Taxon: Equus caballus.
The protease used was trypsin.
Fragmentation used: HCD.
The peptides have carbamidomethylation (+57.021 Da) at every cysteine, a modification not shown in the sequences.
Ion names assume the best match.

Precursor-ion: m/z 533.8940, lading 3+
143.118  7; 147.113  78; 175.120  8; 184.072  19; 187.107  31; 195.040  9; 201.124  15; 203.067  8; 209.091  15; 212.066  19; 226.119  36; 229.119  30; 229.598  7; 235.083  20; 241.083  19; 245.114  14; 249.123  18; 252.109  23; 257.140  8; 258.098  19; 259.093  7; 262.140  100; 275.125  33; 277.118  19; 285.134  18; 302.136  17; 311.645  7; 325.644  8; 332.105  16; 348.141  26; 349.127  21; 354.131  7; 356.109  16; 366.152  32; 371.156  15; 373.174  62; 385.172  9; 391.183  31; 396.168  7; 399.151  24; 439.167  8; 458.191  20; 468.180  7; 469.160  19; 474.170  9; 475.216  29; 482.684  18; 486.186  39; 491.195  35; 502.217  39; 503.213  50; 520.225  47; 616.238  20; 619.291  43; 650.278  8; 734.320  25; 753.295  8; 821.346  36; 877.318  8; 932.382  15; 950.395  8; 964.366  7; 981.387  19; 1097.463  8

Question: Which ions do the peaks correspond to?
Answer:
  147.113 y1
  262.140 y2
  391.183 y3
  520.225 y4
  619.291 y5
  734.320 y6
  821.346 y7
  950.395 y8
  1097.463 y9
  366.152 b3
  503.213 b4
  252.109 b4(2+)
  650.278 b5
  325.644 b5(2+)
  981.387 b8
  491.195 b8(2+)
  245.114 y2-NH3
  373.174 y3-H2O
  502.217 y4-H2O
  932.382 y8-H2O
  212.066 b2-NH3
  348.141 b3-H2O
  349.127 b3-NH3
  486.186 b4-NH3
  482.684 b8-NH3(2+)
  475.216 a4
  201.124 internal VE-CO
  203.067 internal SD
  229.119 internal VE
  241.083 internal EE-H2O
  249.123 internal FE-CO
  257.140 internal HF-CO
  259.093 internal EE
  275.125 internal HH
  277.118 internal FE
  285.134 internal HF
  302.136 internal SDV

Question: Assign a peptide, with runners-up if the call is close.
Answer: NNHHFESDVEEDK (99%)

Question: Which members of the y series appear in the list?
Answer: y1, y2, y3, y4, y5, y6, y7, y8 and y9.